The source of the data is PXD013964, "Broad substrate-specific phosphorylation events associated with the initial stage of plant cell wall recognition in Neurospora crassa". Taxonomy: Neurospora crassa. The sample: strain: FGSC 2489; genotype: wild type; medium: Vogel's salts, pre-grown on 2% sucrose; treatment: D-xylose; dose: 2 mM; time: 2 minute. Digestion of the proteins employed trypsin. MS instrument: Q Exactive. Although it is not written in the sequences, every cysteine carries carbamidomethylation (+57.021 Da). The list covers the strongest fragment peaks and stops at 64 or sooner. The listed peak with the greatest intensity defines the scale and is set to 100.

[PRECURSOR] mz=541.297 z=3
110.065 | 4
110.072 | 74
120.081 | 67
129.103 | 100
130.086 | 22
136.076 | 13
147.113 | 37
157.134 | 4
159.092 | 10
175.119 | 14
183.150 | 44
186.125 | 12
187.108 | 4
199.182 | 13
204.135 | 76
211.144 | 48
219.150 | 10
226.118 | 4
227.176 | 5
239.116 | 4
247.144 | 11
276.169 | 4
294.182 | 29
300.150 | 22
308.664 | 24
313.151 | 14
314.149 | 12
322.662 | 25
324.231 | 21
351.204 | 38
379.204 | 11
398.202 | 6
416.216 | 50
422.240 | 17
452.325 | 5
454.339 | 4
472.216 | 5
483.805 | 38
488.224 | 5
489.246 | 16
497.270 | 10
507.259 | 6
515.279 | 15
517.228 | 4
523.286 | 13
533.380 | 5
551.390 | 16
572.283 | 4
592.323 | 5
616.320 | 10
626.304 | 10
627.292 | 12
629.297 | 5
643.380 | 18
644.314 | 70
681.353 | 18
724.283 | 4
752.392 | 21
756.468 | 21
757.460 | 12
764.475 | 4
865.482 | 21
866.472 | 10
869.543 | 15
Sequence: KGGYTHILASATAFGK
Assignment confidence: very strong
Theoretical neutral mass: 1620.8624 Da
Matched intensity: 58%
Protein: Probable electron transfer flavoprotein subunit alpha (NCU08004, Q7RVY2)
Stretches of unproven order: K1-G2, G3-T5, S10-A11
Assignments: 129.103 -> y1-H2O | 204.135 -> y2 | 110.072 -> imm(H) | 644.314 -> b6 | 120.081 -> imm(F) | 351.204 -> y3 | 147.113 -> y1 | 322.662 -> b6^2 | 130.086 -> y1-NH3 | 865.482 -> y9 | 752.392 -> y8 | 681.353 -> y7 | 422.240 -> y4 | 489.246 -> b5-H2O | 199.182 -> internal-IL-CO | 136.076 -> imm(Y) | 523.286 -> y5 | 186.125 -> b2 | 627.292 -> b6-NH3 | 314.149 -> b6-NH3^2 | 379.204 -> b7^2 | 616.320 -> a6 | 626.304 -> b6-H2O | 507.259 -> b5 | 227.176 -> internal-IL | 226.118 -> b3-NH3 | 187.108 -> y2-NH3 | 239.116 -> internal-TH